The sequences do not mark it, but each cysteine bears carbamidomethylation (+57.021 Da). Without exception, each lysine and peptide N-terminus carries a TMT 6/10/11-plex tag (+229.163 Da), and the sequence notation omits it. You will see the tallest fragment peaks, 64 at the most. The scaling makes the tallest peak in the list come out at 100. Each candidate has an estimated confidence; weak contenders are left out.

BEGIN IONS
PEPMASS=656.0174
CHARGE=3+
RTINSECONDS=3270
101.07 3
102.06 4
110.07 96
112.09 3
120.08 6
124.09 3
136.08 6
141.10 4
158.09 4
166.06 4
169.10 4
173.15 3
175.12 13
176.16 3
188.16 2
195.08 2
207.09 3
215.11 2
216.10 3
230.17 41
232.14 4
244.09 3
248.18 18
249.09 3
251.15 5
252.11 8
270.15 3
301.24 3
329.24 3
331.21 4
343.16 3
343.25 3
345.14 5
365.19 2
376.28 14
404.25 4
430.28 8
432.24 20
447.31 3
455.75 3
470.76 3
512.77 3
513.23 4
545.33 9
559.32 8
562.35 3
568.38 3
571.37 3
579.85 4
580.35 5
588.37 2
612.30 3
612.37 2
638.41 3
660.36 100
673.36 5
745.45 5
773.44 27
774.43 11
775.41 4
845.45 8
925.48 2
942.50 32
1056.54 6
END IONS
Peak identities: y1 = 175.12, y2 = 232.14, y3 = 331.21, y4 = 430.28, y5 = 559.32, y6 = 673.36, y8 = 845.45, y9 = 942.50, y10 = 1056.54, b1 = 432.24, b2 = 545.33, b3 = 660.36, b4 = 773.44, b5^2 = 455.75, b6^2 = 512.77, y1-NH3 = 158.09, y2-NH3 = 215.11, y9-NH3 = 925.48, a1 = 404.25, a4 = 745.45, internal PA-CO = 141.10, internal PA = 169.10, internal TN = 216.10, internal NE = 244.09, internal IH = 251.15, internal HN = 252.11, internal PAT = 270.15, internal NEV = 343.16, internal TNE = 345.14, internal IHN = 365.19, internal PATNE = 513.23, internal PATNEV = 612.30, immonium E = 102.06, immonium H = 110.07, immonium R-NH3 = 112.09, cleaved tag = 230.17
Call: W[Oxidation]IDIHNPATNEVVGR
P(correct): 90%
Runners-up: none
Elemental formula: C84[13C]4H137N24[15N]O26; Calculated monoisotopic mass: 1965.0271 Da; Explained intensity: 79%; Bond coverage: 13 of 14; From protein: Methylmalonate-semialdehyde/malonate-semialdehyde dehydrogenase [acylating], mitochondrial (Aldh6a1, Q9EQ20); Precursor neutral mass: 1965.030 Da

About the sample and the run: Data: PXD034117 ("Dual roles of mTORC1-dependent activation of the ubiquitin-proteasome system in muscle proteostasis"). The sample originates from Mus musculus. Digest: trypsin. The data come from Q Exactive HF.